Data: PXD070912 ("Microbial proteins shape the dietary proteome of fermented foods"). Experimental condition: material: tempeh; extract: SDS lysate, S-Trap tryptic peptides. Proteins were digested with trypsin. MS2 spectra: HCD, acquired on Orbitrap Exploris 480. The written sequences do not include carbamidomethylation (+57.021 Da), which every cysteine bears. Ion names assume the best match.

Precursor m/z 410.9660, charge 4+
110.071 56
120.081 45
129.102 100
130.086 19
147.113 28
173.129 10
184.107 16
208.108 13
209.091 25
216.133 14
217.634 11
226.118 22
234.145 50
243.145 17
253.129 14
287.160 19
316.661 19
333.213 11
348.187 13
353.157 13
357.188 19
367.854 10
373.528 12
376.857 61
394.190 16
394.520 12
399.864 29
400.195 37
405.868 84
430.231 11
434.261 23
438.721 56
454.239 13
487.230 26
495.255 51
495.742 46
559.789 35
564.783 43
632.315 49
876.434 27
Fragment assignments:
  147.11 y1+ +K
  234.15 y2+ +S
  333.21 y3+ +V
  434.26 y4+ +T
  217.63 y4++
  430.23 y12+++
  353.16 b3+ +SQH
  129.10 y1-H2O+
  130.09 y1-NH3+
  216.13 y2-H2O+
  110.07 H immonium
Leading candidate: SQHPELKCAGVTVSK (prob. 0.90)
Modifications: only the fixed ones
Calculated mass: 1639.8352 Da
Mass error: -0.2 ppm
Share of listed intensity explained: 29%
Bonds covered: 5 of 14
Cleavage: one end was not made by the enzyme
Residues whose order the peaks leave open: S1-H3, P4-V11